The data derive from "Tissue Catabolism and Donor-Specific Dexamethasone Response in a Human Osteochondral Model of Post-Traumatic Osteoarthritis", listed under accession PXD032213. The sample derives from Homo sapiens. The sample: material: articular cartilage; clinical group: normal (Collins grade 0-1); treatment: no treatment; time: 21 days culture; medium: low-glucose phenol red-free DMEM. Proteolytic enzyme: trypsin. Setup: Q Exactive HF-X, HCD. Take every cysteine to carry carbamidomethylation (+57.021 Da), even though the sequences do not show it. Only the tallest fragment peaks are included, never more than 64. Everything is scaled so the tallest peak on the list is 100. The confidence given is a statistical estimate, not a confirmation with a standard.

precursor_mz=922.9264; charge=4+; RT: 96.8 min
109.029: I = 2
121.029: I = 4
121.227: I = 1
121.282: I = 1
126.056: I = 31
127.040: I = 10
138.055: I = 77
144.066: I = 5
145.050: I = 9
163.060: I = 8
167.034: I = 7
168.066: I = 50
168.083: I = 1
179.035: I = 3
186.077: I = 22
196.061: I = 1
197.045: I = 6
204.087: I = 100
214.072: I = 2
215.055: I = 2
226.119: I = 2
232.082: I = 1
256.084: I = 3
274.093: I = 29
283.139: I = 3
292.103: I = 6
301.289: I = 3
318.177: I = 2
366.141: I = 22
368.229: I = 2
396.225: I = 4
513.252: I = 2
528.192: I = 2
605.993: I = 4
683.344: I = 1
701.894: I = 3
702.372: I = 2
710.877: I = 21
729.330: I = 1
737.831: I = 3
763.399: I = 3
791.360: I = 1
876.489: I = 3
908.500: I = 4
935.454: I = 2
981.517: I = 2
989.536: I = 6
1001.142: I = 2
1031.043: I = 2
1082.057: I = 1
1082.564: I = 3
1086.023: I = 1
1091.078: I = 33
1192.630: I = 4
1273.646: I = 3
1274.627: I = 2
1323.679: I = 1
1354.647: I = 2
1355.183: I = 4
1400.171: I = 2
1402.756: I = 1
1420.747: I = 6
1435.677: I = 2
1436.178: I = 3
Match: NSFN[Glycan:HexNAc3Hex5NeuAc1]ISNLLVLHLSHNR, very likely
Calculated monoisotopic mass: 3687.6521 Da; Precursor mass error: +6.6 ppm; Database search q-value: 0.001; Taxon: Homo sapiens; Precursor neutral mass: 3687.676 Da; Order not fixed by the main ion series: N1-I5, S6-V10, H12-L13, S14-R17
Identified fragments: 138.06 ox HexNAc fragment, 144.07 ox HexNAc fragment, 168.07 ox HexNAc-2H2O, 186.08 ox HexNAc-H2O, 204.09 ox HexNAc, 274.09 ox NeuAc-H2O, 292.10 ox NeuAc, 366.14 ox HexHexNAc, 513.25 y4, 528.19 ox Hex2HexNAc, 701.89 y12^2, 763.40 y6, 876.49 y7, 989.54 Y0^2, 1091.08 Y1^2, 1192.63 Y2^2, 1273.65 Y3^2, 1354.65 Y4^2, 1435.68 Y5^2, 1436.18 Y5^2 iso1